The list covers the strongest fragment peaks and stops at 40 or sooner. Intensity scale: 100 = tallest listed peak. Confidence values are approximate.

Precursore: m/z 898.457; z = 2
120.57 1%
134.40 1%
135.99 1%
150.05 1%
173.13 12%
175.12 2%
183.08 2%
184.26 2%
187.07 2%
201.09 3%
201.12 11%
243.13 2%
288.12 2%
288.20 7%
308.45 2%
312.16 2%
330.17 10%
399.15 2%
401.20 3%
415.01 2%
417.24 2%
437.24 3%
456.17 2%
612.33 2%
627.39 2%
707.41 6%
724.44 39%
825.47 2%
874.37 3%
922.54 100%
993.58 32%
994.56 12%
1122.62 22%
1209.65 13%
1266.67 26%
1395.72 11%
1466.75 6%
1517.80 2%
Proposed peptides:
#1 SLEAEGSEAPTPPLELR [secure]
PTMs: none; Theoretical neutral mass: 1794.9000 Da; Matched intensity: 92%; Bonds covered: 14 of 16; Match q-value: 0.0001; Species: Trichoplusia ni; Measured neutral mass: 1794.899 Da
Peak labels:
175.12	y1
288.20	y2
417.24	y3
627.39	y5
724.44	y6
825.47	y7
922.54	y8
993.58	y9
1122.62	y10
1209.65	y11
1266.67	y12
1395.72	y13
1466.75	y14
201.12	b2
330.17	b3
401.20	b4
874.37	b9
707.41	y6-NH3
312.16	b3-H2O
173.13	a2
183.08	internal-EA-H2O
187.07	internal-EG
201.09	internal-EA
243.13	internal-LE
288.12	internal-SEA
437.24	internal-PPLE

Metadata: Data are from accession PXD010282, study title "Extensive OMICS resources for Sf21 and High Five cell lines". Organisms in this study: Spodoptera frugiperda and Trichoplusia ni. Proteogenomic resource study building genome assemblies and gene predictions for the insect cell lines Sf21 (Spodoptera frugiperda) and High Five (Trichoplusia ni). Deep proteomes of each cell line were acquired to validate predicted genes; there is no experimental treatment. Digestion: trypsin. The software merged each recognised isotope cluster into one peak at charge 1.